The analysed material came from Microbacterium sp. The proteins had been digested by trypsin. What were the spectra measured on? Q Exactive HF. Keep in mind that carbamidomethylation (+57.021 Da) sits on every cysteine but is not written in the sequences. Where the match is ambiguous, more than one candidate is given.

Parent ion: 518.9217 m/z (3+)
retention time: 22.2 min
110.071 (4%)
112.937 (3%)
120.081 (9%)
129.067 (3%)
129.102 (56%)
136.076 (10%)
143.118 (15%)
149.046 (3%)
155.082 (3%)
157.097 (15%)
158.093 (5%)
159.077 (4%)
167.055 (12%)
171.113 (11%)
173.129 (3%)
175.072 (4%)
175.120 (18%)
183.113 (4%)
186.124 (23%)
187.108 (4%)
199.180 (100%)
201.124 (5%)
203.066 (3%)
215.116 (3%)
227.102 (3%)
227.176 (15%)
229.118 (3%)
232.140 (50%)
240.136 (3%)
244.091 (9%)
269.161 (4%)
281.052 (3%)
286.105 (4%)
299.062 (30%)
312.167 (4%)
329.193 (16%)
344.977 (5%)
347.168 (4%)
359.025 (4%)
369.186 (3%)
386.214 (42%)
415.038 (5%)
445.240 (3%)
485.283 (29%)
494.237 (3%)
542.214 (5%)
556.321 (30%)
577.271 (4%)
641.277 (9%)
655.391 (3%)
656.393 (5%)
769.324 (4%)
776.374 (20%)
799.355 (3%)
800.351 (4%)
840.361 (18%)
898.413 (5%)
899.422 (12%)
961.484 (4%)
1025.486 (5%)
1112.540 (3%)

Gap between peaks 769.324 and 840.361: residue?
Peak-to-peak difference 71.037; matches alanine (A), residue mass 71.037.

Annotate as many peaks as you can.
175.12,y1 +R
232.14,y2 +G
347.17,y3 +D
494.24,y4 +F
641.28,y5 +M(ox)
769.32,y6 +Q
840.36,y7 +A
1025.49,y9 +GK
227.18,b2 +LI
158.09,y1-NH3
215.12,y2-NH3
577.27,y5-CH4SO
776.37,y7-CH4SO
961.48,y9-CH4SO
199.18,a2
120.08,immonium F

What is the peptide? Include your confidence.
LIDSTGKAQM(ox)FDGR, 90%
Looks chimeric with: EKPQEGEVVAVGPGR, 3+, precursor 517.94. Ions: y3 329.19, y4 386.21, y5 485.28, y6 556.32, y7 655.39